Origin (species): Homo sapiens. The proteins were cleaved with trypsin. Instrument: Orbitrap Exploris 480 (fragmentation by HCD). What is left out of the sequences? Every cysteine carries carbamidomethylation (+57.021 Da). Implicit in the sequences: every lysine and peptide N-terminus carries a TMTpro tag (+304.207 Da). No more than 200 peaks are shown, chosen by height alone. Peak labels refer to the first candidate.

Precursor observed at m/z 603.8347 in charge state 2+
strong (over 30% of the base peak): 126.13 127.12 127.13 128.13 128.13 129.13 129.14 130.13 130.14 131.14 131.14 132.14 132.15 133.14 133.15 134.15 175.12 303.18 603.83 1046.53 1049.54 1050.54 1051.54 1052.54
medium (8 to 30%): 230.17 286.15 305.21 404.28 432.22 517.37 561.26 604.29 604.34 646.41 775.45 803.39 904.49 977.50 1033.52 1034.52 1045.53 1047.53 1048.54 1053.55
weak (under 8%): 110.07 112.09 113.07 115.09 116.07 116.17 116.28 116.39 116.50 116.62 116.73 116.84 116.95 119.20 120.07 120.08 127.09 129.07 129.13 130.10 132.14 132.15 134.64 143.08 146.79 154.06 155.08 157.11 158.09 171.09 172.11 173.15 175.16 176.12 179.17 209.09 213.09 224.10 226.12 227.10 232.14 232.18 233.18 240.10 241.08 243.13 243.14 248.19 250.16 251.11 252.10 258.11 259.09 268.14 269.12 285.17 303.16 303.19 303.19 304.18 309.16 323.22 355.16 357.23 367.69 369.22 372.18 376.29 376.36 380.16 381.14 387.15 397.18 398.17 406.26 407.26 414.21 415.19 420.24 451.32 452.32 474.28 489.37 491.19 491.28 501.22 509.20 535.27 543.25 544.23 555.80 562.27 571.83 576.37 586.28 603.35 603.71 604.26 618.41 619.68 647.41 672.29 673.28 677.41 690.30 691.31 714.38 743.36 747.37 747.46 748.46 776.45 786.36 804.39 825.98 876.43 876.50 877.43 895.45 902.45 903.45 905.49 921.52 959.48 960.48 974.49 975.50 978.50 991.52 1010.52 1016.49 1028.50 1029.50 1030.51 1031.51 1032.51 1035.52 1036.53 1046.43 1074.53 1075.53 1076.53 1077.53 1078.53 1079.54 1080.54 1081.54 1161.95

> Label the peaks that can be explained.
112.09 immonium R-NH3 | 126.13 reporter | 127.12 reporter | 127.13 reporter | 128.13 reporter | 128.13 reporter | 129.13 reporter | 129.13 reporter | 129.14 reporter | 130.13 reporter | 130.14 reporter | 131.14 reporter | 131.14 reporter | 132.14 reporter | 132.14 reporter | 132.15 reporter | 132.15 reporter | 133.14 reporter | 133.15 reporter | 134.15 reporter | 157.11 y1-H2O+ | 158.09 y1-NH3+ | 175.12 y1+ | 176.12 y1+ iso1 | 285.17 y2-H2O+ | 286.15 y2-NH3+ | 303.18 y2+ | 304.18 y2+ iso1 | 305.21 cleaved tag | 372.18 internal IEE | 376.29 a1+ | 387.15 internal EEQ | 404.28 b1+ | 414.21 y3-H2O+ | 415.19 y3-NH3+ | 432.22 y3+ | 489.37 a2+ | 501.22 internal IEEE | 517.37 b2+ | 543.25 y4-H2O+ | 544.23 y4-NH3+ | 561.26 y4+ | 562.27 y4+ iso1 | 603.83 p++ | 604.34 p++ iso1 | 618.41 a3+ | 646.41 b3+ | 647.41 b3+ iso1 | 672.29 y5-H2O+ | 673.28 y5-NH3+ | 690.30 y5+ | 691.31 y5+ iso1 | 747.46 a4+ | 748.46 a4+ iso1 | 775.45 b4+ | 776.45 b4+ iso1 | 786.36 y6-NH3+ | 803.39 y6+ | 804.39 y6+ iso1 | 876.50 a5+ | 904.49 b5+ | 905.49 b5+ iso1

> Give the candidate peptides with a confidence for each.
VIEEEQR [99%]

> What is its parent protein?
cGMP-inhibited 3',5'-cyclic phosphodiesterase 3A (PDE3A, Q14432), residues 1089 to 1095.

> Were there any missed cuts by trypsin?
No missed cleavages.

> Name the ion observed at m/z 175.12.
You are looking at y1+ at m/z 175.12, which corresponds to the last residue (R), charge 1+.

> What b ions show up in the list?
b1, b2, b3, b4 and b5.